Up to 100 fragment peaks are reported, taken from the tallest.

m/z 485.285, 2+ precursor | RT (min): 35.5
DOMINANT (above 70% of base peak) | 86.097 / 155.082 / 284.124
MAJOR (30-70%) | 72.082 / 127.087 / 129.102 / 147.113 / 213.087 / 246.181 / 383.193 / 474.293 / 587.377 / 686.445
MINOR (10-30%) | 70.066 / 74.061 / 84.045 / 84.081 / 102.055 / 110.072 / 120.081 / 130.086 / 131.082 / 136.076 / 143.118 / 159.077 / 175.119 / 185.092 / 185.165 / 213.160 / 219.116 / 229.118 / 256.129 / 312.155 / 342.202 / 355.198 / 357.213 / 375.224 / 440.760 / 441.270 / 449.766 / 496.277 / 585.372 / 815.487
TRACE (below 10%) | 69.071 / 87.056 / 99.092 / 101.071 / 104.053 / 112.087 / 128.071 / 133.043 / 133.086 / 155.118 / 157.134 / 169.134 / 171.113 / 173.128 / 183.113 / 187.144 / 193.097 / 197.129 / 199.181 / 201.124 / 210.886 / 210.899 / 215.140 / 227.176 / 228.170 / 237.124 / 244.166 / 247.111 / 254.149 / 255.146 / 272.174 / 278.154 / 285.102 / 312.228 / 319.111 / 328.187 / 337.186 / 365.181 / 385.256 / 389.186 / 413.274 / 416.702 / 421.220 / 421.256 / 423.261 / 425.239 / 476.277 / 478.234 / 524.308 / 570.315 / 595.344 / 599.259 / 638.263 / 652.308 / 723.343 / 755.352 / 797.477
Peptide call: [+26.0157]-AGEVLVEVK
Conf.: 90%
Other contenders: none
Mods: an acetaldehyde adduct on the N-terminus | Calculated monoisotopic mass: 968.5542 Da | Intensity explained: 67% | Backbone bonds with an ion: 7 of 8 | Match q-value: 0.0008 | Protein match: S-(hydroxymethyl)glutathione dehydrogenase (adhC, Q0K1Y8) | Residues: 27-35 | Precursor neutral mass: 968.555 Da
Fragment ions:
ion	m/z
y1	147.113
y2	246.181
y3	375.224
y4	474.293
y5	587.377
y6	686.445
y7	815.487
b2	155.082
b3	284.124
b4	383.193
b5	496.277
b6	595.344
y1-H2O	129.102
y1-NH3	130.086
y2-H2O	228.170
y3-H2O	357.213
y7-H2O	797.477
b4-H2O	365.181
a1	70.066
a2	127.087
a3	256.129
a4	355.198
precursor-H2O²⁺	476.277
internal VL-CO	185.165
internal EV-CO	201.124
internal VL	213.160
internal EV	229.118
internal VLV	312.228
internal VEV	328.187
internal EVL	342.202
internal EVLV	441.270
imm V	72.082
imm E-H2O	84.045
imm K-NH3	84.081
imm L/I	86.097
imm E	102.055

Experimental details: The specimen is from Cupriavidus necator H16. Conditions of this sample: strain: H16 (DSM 428); genome: GCA_000009285.2; material: whole cells; setting: chemostat steady state; medium: minimal medium, ammonium limitation (fructose carbon source); dilution rate: 0.25 per hour. The proteins were cleaved with trypsin. Recorded with HCD fragmentation (instrument: Q Exactive HF).